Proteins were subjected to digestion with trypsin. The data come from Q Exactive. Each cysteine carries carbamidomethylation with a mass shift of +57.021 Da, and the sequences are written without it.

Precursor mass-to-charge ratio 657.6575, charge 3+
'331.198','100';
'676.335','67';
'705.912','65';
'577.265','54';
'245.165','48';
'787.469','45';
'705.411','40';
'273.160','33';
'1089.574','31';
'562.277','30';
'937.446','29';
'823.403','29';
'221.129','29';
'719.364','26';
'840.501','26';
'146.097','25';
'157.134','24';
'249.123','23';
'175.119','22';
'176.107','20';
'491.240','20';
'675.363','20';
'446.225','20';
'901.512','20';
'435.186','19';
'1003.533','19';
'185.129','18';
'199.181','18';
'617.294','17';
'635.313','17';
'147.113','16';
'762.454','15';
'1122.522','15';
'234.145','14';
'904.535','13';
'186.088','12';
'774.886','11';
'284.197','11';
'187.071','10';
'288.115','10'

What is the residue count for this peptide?
Number of residues: 18.

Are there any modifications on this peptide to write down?
No, none.

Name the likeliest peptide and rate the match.
1. FTGEISLTGQNFVMDPSK (99%)

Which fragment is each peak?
[(147.113, "y1+ +K"), (234.145, "y2+ +S"), (331.198, "y3+ +P"), (446.225, "y4+ +D"), (577.265, "y5+ +M"), (676.335, "y6+ +V"), (823.403, "y7+ +F"), (937.446, "y8+ +N"), (1122.522, "y10+ +GQ"), (249.123, "b2+ +FT"), (435.186, "b4+ +GE"), (617.294, "b6-H2O+"), (221.129, "a2+"), (186.088, "int(GQ)"), (187.071, "int(GE)"), (288.115, "int(TGE)")]
Likely co-fragmented peptide: LLGMNPTTLISR, charge 2, m/z 658.37; its peaks: y1+ 175.119, b3+ 284.197, y7+ 787.469, y8+ 901.512, y10+ 1089.574